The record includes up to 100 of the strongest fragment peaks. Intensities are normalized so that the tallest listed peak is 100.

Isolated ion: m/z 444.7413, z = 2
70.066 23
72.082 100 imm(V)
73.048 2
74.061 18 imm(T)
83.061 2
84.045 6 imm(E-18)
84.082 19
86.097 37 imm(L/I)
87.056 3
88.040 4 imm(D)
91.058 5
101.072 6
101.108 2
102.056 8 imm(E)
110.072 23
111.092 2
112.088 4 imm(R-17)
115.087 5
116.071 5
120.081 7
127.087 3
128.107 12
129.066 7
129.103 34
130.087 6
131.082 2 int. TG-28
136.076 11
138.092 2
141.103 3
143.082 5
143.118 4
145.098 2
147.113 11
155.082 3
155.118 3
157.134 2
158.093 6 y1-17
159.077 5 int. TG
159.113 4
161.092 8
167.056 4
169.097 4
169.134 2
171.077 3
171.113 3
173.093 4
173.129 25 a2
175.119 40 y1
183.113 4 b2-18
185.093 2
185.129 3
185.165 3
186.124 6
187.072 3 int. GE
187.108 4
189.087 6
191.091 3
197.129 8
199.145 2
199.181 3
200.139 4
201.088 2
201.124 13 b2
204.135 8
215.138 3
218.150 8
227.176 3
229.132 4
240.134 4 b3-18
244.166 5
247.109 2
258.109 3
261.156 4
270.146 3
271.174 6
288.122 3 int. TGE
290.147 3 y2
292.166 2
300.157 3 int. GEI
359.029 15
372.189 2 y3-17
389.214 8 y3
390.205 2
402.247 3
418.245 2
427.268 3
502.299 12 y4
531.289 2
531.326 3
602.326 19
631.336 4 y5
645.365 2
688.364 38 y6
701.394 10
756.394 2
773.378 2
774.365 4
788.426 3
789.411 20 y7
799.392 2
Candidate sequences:
#1 VTGEIVDR - high, 99%
PTMs: none | Formula: C37H65N11O14 | Calculated mass: 887.4712 Da | Cleavages seen: 7 of 7 | Source protein: phosphoserine phosphatase (serB, A0ABY3Z921)

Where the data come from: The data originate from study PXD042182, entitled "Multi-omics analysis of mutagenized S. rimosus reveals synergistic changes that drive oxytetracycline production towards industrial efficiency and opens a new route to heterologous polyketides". The material is from Streptomyces rimosus subsp. rimosus. Multi-omics comparison of wild-type Streptomyces rimosus with a classical-mutagenesis oxytetracycline hyperproducer, and a derivative in which the oxytetracycline cluster was deleted, grown in mannitol minimal medium. Label-free proteomes were taken during the oxytetracycline production phase (24 h) in biological triplicates. The runs here are MaxQuant peak-list partitions that each contain spectra from all samples. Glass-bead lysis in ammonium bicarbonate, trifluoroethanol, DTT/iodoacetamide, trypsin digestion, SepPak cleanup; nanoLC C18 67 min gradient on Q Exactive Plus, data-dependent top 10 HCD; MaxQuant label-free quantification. The sample: material: cells. The protein sample was treated with trypsin for digestion. The peak lists were processed by MaxQuant, which moves fragments of known charge to their 1+ m/z.